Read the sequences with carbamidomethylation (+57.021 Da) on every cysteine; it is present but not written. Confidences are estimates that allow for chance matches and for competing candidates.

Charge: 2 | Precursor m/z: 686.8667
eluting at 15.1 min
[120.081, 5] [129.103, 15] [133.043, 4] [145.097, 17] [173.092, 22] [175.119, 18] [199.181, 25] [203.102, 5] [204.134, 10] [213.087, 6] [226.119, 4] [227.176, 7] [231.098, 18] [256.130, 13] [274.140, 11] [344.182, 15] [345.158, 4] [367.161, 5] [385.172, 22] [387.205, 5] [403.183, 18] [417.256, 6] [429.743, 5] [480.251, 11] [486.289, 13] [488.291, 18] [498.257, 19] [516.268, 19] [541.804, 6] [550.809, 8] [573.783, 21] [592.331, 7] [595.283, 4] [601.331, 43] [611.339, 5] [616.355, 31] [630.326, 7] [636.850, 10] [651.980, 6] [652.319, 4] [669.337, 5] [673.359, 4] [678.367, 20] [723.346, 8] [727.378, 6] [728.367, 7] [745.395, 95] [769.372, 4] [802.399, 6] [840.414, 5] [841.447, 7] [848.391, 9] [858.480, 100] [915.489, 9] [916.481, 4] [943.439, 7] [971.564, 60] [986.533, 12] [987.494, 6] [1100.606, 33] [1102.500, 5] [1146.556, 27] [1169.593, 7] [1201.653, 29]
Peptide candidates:
#1 LICAIERPTDGK, probability 99%
Modified residues: only the fixed ones; Explained intensity: 18%; Backbone bonds with an ion: 7 of 11; Protein match: Cell division ATP-binding protein FtsE (ftsE, Q9KVJ5); Location: 56-67; Neutral mass: 1371.719 Da; Order taken from the database: R7-D10, G11-K12
Peak labels: {"y2": 204.134, "y6": 673.359, "y7": 802.399, "y8": 915.489, "y9": 986.533, "y10": 1146.556, "y10(2+)": 573.783, "y11(2+)": 630.326, "b2": 227.176, "b3": 387.205, "b10": 1169.593, "y1-18": 129.103, "y4-17": 403.183, "a2": 199.181, "imm(C(cam))": 133.043}
Probably co-isolated: TATELIEQANKR (2+), giving b2 173.092, y1 175.119, b3 274.140, y3 417.256, y4 488.291, b5 516.268, y5 616.355, y6 745.395, y7 858.480, y8 971.564, y9 1100.606, y10 1201.653

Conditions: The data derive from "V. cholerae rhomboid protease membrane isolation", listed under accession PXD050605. Taxonomy: Vibrio cholerae O1 biovar El Tor str. N16961. Enzyme: trypsin. Spectra from Orbitrap Fusion Lumos.